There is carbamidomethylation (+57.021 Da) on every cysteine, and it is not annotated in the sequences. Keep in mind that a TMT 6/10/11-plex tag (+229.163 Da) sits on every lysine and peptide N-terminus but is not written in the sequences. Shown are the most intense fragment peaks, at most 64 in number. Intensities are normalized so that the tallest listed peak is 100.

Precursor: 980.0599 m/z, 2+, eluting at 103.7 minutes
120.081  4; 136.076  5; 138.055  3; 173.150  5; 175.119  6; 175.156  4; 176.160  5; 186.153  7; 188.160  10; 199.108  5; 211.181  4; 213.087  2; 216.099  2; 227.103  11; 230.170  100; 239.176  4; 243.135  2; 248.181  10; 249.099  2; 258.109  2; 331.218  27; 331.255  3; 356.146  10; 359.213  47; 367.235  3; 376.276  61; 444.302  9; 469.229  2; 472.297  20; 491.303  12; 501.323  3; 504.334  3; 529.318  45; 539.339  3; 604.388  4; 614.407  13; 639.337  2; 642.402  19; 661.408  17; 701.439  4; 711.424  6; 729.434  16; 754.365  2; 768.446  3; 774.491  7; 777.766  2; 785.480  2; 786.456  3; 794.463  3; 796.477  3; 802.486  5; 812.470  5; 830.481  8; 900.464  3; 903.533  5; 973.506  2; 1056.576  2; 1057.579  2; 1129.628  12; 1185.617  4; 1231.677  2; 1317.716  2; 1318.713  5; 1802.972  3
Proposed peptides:
1. ELGISTPEELGLDK (99%)
Chemical formula: C81[13C]8H149N17[15N]2O29; Calculated monoisotopic mass: 1958.0978 Da; Precursor error: +3.8 ppm; Bonds covered: 12 of 13; Protein: Cytochrome c oxidase subunit 5A, mitochondrial (Cox5a, P12787); Location: 132-145; Protein's organism: Mus musculus; Observed mass: 1958.105 Da; Cleavage: one end was not made by the enzyme; Stretches of unproven order: P7-E8
Assigned peaks: intact tag (230.170), y(1) (376.276), b(1) (359.213), b(3) (529.318), a(1) (331.218), b(2) (472.297), b(4) (642.402), y(4) (661.408), b(5) (729.434), a(4) (614.407), y(2) (491.303), y(8) (1129.628), internal PE (227.103), internal PEE (356.146), a(2) (444.302), b(6) (830.481), y(5) (774.491), b(5)-H2O (711.424), internal TP (199.108), b(6)-H2O (812.470), a(6) (802.486), y(6) (903.533), a(5) (701.439), y(3) (604.388), b(9) (1185.617), a(3) (501.323), internal PEEL (469.229), internal PEELGL (639.337), b(8) 13C (1057.579), b(8) (1056.576), internal EL (243.135), y(10) (1317.716)

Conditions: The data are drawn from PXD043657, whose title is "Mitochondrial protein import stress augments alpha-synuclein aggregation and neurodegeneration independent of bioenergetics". Organism(s): Mus musculus. Recorded for this sample: material: spinal cord, Triton X-100 insoluble fraction; extract: 0.5% Triton X-100 insoluble fraction. Protease used: trypsin. MS instrument: Orbitrap Fusion Lumos.